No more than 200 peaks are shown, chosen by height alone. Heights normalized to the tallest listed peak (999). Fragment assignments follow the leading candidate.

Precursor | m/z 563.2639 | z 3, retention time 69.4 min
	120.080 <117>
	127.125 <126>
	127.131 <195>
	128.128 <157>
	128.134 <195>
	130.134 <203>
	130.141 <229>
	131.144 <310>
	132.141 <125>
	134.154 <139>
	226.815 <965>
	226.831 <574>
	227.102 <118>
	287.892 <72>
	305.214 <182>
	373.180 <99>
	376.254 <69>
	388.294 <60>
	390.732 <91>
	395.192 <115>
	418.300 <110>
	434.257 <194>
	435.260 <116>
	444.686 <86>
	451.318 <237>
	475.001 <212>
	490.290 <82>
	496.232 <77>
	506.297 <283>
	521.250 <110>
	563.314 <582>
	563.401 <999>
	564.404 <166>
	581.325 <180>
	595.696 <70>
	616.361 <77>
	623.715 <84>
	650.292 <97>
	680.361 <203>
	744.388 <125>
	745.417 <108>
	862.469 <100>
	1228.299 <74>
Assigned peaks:
* 131.144 = tag reporter
* 130.141 = tag reporter
* 130.134 = tag reporter
* 127.131 = tag reporter
* 128.134 = tag reporter
* 434.257 = b1
* 305.214 = intact tag
* 581.325 = b2
* 128.128 = tag reporter
* 134.154 = tag reporter
* 127.125 = tag reporter
* 132.141 = tag reporter
* 744.388 = b3
* 120.080 = immonium F
* 435.260 = b1 13C
* 521.250 = y4
* 373.180 = y3-NH3
* 650.292 = y5
Best match: [TMTpro]-EFYFM[Oxidation]EMNTR
Confidence in the match: confident, 99%
Modified residues: a TMTpro tag on the N-terminus and oxidation on M5
Molecular formula: C69[13C]7H111N15[15N]2O22S2
Calculated monoisotopic mass: 1686.7707 Da
Intensity explained: 34%
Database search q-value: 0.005
Protein match: Pyruvate carboxylase (Bd3861, Q6MGR3)
Position in protein: 286-295
Taxon: Bdellovibrio bacteriovorus
Stretches of unproven order: F4-M5, M7-R10

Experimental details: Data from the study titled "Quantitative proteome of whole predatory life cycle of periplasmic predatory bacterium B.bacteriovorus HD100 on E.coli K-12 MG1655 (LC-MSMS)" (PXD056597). Species sampled: Bdellovibrio bacteriovorus HD100. Experimental condition: strain: HD100 and K-12 MG1655; material: cell pellet; genotype: wild type; medium: Ca/HEPES buffer. Digestion protease: trypsin. Spectra from Orbitrap Fusion Lumos.